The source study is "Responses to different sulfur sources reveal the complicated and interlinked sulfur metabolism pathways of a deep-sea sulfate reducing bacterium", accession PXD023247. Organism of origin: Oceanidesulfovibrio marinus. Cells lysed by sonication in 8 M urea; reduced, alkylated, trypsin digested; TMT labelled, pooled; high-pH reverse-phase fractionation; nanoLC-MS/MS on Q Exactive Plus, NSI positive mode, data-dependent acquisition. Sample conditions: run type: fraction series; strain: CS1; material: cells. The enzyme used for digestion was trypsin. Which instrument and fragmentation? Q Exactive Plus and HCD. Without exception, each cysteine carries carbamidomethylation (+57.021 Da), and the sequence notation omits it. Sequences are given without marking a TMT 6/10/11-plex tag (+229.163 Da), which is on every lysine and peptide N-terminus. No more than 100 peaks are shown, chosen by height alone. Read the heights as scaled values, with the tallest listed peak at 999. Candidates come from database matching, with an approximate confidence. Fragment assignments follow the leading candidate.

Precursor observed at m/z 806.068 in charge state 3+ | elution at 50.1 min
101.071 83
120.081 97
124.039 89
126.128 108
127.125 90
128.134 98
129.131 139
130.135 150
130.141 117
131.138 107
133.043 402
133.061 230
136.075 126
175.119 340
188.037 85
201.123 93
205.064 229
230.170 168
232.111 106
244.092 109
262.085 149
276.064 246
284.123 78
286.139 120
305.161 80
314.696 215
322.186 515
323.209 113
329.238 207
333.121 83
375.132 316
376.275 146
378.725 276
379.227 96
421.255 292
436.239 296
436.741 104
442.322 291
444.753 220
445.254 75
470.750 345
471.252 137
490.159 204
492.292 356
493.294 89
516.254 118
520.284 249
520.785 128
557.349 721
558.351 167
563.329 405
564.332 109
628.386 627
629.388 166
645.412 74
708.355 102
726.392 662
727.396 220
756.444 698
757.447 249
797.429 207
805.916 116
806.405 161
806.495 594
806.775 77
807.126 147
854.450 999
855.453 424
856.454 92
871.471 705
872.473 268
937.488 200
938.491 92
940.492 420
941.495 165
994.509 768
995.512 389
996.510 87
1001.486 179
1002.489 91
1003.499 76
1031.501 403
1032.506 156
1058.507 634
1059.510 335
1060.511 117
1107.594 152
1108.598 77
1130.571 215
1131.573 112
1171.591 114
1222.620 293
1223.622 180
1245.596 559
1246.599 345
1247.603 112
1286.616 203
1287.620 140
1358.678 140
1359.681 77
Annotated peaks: 854.45: y8 | 994.51: y10-64 | 557.35: b3 | 871.47: b6 | 756.44: b5 | 726.39: y6 | 1058.51: y10 | 628.39: b4 | 1245.60: b9 | 322.19: y2 | 855.45: y8 M+1 | 563.33: y5 | 1031.50: b7 | 133.04: immonium C(cam) | 995.51: y10-64 M+1 | 492.29: y4 | 1246.60: b9 M+1 | 175.12: y1 | 1059.51: y10 M+1 | 375.13: internal-DCV | 1222.62: y12-64 | 421.26: y3 | 442.32: b2 | 872.47: b6 M+1 | 757.45: b5 M+1 | 276.06: internal-DC | 205.06: internal-GM[Oxidation] | 727.40: y6 M+1 | 1130.57: b8 | 797.43: y7 | 329.24: b1 | 490.16: internal-DCVD | 1286.62: y12 | 937.49: y9-64 | 1223.62: y12-64 M+1 | 1001.49: y9 | 230.17: cleaved tag | 558.35: b3 M+1 | 629.39: b4 M+1 | 1032.51: b7 M+1 | 1107.59: y11-64 | 130.14: reporter | 262.09: internal-GM[Oxidation]G | 1358.68: b10 | 1287.62: y12 M+1 | 129.13: reporter | 136.08: immonium Y | 286.14: internal-DLG | 130.14: reporter | 1060.51: y10 M+2 | 1171.59: y11 | 1247.60: b9 M+2 | 1131.57: b8 M+1 | 244.09: internal-QD | 564.33: y5 M+1 | 126.13: reporter | 131.14: reporter | 128.13: reporter | 120.08: immonium F | 938.49: y9-64 M+1 | 856.45: y8 M+2 | 1002.49: y9 M+1 | 127.13: reporter | 493.29: y4 M+1 | 996.51: y10-64 M+2 | 101.07: immonium Q | 333.12: internal-GM[Oxidation]GA | 305.16: y2-17 | 1359.68: b10 M+1 | 1108.60: y11-64 M+1 | 1003.50: y9 M+2
Plausible peptides:
* VLDAQDCVDLGM[Oxidation]GAYAAVFR: 0.99
Explained intensity: 78% | Precursor neutral mass: 2415.182 Da